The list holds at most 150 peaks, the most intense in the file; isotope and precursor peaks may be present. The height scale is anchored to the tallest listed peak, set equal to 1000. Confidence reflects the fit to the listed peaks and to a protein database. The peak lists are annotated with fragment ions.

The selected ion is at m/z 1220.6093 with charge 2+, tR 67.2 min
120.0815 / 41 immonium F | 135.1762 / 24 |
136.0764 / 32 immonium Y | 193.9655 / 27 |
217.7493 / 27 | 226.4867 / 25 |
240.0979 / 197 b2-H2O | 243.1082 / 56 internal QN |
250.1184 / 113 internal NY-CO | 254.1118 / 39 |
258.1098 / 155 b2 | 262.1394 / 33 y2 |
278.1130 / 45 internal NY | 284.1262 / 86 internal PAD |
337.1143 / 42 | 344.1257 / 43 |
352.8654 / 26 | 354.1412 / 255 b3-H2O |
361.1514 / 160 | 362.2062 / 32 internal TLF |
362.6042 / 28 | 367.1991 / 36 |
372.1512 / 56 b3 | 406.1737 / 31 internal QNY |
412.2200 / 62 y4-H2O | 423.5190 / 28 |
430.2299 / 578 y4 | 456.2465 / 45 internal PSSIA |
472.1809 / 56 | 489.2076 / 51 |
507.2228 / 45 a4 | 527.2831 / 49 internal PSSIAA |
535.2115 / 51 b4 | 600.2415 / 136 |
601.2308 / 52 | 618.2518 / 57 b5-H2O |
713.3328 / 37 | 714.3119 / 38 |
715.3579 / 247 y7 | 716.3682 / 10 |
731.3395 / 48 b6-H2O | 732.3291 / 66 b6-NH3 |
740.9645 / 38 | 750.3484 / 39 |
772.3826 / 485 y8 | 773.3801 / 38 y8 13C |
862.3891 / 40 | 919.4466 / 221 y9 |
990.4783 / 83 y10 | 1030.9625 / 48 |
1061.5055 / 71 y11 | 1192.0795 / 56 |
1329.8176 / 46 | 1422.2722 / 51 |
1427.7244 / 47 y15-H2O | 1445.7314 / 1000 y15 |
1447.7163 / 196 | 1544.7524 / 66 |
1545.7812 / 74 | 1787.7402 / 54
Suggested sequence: EQNYTLFVPSSIAAFGPSTPADK
Confidence: 99%
Alternative assignments: nothing close
Modified residues: none
Molecular formula: C111H166N26O36
Calculated monoisotopic mass: 2439.1958 Da
Mass error: +3.4 ppm
Explained intensity: 73%
Backbone bonds with an ion: 11 of 22
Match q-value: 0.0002
Protein: Threonine dehydrogenase (kbl, S6A928)
Measured neutral mass: 2439.204 Da

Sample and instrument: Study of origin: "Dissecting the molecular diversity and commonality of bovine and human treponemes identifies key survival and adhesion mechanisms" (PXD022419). Conditions of this sample: organism: Treponema pedis; material: cell pellet. Enzymatic digestion was performed using trypsin. The mass spectrometer was Q Exactive.